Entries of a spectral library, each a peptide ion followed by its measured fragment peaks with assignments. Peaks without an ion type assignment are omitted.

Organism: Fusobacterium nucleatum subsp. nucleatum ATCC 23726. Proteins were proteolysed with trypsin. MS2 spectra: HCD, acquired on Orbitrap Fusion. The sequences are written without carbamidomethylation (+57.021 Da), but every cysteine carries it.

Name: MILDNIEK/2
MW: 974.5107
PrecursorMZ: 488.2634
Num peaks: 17
104.053 23 M immonium
129.103 31 y1-H2O
130.087 16 y1-NH3
147.113 52 y1
217.137 100 a2
245.132 8 b2
258.146 14 y2-H2O
276.156 14 y2
342.203 6 ILD internal
343.162 37 LDN internal
357.178 8 NIE internal
389.241 7 y3
456.247 8 ILDN internal
503.284 12 y4
618.311 13 y5
731.396 28 y6
844.479 6 y7
Reliability: 99%

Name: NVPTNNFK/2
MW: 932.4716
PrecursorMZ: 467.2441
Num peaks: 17
120.081 15 F immonium
129.102 86 y1-H2O
130.086 20 y1-NH3
147.113 37 y1
171.113 11 PT-CO internal
186.124 100 a2
199.108 6 PT internal
214.119 10 b2
229.094 7 NN internal
294.182 7 y2
360.688 11 y6(2+)
408.225 9 y3
427.194 11 PTNN internal
522.269 10 y4
574.263 6 PTNNF internal
623.316 16 y5
720.369 26 y6
Reliability: 99%